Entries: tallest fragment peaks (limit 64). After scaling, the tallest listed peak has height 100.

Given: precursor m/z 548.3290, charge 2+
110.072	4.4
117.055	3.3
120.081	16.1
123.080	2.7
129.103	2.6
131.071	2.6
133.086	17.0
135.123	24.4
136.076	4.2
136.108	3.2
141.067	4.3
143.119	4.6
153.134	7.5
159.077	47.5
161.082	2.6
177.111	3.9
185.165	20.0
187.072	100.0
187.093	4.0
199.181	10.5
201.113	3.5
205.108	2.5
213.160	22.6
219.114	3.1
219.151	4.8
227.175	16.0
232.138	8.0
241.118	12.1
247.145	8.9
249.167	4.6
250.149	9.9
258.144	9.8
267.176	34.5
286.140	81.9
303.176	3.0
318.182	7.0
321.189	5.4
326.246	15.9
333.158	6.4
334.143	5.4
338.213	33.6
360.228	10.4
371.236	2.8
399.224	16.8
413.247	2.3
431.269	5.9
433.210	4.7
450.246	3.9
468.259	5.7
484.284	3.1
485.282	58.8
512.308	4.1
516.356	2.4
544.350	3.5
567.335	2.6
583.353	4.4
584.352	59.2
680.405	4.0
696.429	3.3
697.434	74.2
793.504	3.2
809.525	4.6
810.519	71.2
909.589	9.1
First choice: DAVLLVFANK(+6.02) (very strong, 99%)
Elemental formula: C45[13C]6H84N12O14
Monoisotopic mass: 1094.6431 Da
Precursor mass error: +0.3 ppm
Bonds covered: 8 of 9
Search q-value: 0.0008
Observed mass: 1094.643 Da
Stretches of unproven order: D1-A2
Fragment assignments:
187.072	b2
286.140	b3
697.434	y6
810.519	y7
584.352	y5
485.282	y4
159.077	a2
267.176	y2
338.213	y3
135.123	y1-H2O
213.160	internal-VL
185.165	internal-VL-CO
399.224	b4
120.081	Imm-F
227.175	internal-LL
326.246	internal-VLL
199.181	internal-LL-CO
360.228	internal-LVF
250.149	y2-NH3
258.144	a3
909.589	y8
247.145	internal-VF
153.134	y1
318.182	internal-VFA
333.158	internal-FAN
431.269	internal-LVFA
468.259	y4-NH3
321.189	y3-NH3
219.151	internal-VF-CO
249.167	y2-H2O
512.308	b5
680.405	y6-NH3
136.108	y1-NH3
219.114	internal-FA

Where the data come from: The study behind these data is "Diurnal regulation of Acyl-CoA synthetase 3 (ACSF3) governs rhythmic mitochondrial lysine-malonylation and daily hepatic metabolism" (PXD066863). The specimen is from Mus musculus. Sample details: material: liver; genotype: Acsf3 knockdown (sh-Acsf3); time: 21 hour; extract: anti-malonyl-lysine antibody enrichment; spike-in: heavy SILAC liver reference mix. Protease for the digest: trypsin. Instrument = Orbitrap Exploris 480; fragmentation = HCD.